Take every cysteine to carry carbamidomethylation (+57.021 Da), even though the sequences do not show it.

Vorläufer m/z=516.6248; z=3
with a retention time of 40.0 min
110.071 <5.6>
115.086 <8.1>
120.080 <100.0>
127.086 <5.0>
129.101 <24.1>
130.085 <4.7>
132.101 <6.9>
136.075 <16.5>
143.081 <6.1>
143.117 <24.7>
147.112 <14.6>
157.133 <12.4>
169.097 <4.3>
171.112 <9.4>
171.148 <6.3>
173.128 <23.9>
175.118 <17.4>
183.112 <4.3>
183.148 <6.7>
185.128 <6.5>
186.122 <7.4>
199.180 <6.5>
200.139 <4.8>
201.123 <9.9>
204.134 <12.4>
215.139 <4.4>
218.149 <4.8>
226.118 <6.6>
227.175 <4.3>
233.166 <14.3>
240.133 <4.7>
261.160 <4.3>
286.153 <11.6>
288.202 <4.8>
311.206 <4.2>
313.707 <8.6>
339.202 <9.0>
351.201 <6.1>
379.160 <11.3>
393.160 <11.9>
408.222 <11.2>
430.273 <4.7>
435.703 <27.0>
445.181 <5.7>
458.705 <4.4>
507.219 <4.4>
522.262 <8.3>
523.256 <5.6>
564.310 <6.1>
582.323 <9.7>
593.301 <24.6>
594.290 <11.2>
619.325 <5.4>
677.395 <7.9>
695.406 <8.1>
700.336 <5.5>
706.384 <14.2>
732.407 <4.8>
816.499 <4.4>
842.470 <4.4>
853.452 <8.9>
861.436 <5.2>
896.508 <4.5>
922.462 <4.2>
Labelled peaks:
120.080 imm F
593.301 y6+
129.101 y1-H2O+
147.112 y1+
706.384 y7+
204.134 y2+
408.222 y4+
582.323 b6+
339.202 b3-H2O+
853.452 y8+
522.262 y5+
695.406 b7+
677.395 b7-H2O+
186.122 y2-H2O+
226.118 PAG internal
564.310 b6-H2O+
351.201 y3+
130.085 y1-NH3+
240.133 b2-H2O+
842.470 b8+
Top candidate: EKVPAGIFLANGFGK
Confidence: 99%
Theoretical neutral mass: 1546.8508 Da
Cleavages seen: 9 of 14
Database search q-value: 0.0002
Order not fixed by the main ion series: E1-G6

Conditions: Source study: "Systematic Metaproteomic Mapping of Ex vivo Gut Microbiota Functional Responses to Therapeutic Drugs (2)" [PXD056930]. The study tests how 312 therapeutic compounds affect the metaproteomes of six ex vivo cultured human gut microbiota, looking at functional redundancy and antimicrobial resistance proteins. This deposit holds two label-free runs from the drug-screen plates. Ex vivo fecal microbiota cultured with drugs; proteins trypsin-digested; label-free nanoLC-MS/MS on C18 tip column, 1 h gradient, Orbitrap Exploris 480, DDA top-15 HCD. Experimental condition: organism: human gut metagenome; material: feces (ex vivo cultured gut microbiota). Enzyme: trypsin. Note that the data were acquired on Orbitrap Exploris 480 with HCD fragmentation.